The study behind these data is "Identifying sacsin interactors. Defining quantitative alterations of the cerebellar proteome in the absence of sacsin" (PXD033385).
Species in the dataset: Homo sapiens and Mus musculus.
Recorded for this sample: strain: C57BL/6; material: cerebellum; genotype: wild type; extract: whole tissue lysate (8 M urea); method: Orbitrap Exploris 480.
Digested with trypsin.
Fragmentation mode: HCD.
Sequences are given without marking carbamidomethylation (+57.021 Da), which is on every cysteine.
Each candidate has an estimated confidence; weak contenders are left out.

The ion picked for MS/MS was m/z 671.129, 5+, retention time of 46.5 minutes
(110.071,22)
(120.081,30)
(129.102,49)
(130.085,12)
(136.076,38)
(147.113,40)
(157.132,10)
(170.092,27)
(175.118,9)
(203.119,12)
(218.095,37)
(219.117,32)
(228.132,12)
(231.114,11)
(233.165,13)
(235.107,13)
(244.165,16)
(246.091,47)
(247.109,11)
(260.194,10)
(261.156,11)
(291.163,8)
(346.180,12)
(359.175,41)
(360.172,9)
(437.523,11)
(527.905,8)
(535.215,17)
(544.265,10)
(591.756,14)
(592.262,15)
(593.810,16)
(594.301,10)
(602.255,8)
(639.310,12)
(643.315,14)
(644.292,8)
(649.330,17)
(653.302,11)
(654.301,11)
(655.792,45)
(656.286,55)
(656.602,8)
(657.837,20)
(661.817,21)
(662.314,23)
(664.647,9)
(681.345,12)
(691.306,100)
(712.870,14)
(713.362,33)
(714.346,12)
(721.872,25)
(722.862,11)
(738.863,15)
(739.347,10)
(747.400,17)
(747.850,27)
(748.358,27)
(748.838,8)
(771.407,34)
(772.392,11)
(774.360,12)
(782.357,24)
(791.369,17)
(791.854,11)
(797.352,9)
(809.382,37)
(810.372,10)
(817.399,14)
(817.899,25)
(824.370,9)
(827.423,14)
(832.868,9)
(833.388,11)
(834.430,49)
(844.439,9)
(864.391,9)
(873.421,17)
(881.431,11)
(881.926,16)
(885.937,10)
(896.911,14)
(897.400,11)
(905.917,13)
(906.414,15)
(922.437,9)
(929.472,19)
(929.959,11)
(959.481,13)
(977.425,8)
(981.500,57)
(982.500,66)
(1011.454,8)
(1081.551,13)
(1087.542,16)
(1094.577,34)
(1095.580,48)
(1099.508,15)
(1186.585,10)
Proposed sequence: RHCAYEHDIQALSTQVQQVQDDGQRLQK (confidence 0.90)
PTMs: only the fixed ones; Intensity explained: 39%; Cleavages seen: 13 of 27; Protein match: Spectrin beta chain (Sptbn2, Q68FG2); Protein positions: 1841-1868; Taxon: Mus musculus; Observed mass: 3350.609 Da; Order not fixed by the main ion series: R1-D8, T14-Q15, D21-Q27
Assigned peaks: 147.113 y1, 959.481 y8, 1087.542 y9, 593.810 y10(2+), 657.837 y11(2+), 721.872 y12(2+), 771.407 y13(2+), 929.472 y16(2+), 535.215 b8(2+), 591.756 b9(2+), 655.792 b10(2+), 437.523 b10(3+), 691.306 b11(2+), 747.850 b12(2+), 791.369 b13(2+), 527.905 b13(3+), 905.917 b15(2+), 129.102 y1-18, 130.085 y1-17, 827.423 y7-17, 649.330 y11-17(2+), 712.870 y12-18(2+), 713.362 y12-17(2+), 739.347 b12-17(2+), 782.357 b13-18(2+), 832.868 b14-18(2+), 833.388 b14-17(2+), 896.911 b15-18(2+), 897.400 b15-17(2+), 110.071 immonium H, 136.076 immonium Y, 592.262 b9(2+)+i, 748.358 b12(2+)+i, 906.414 b15(2+)+i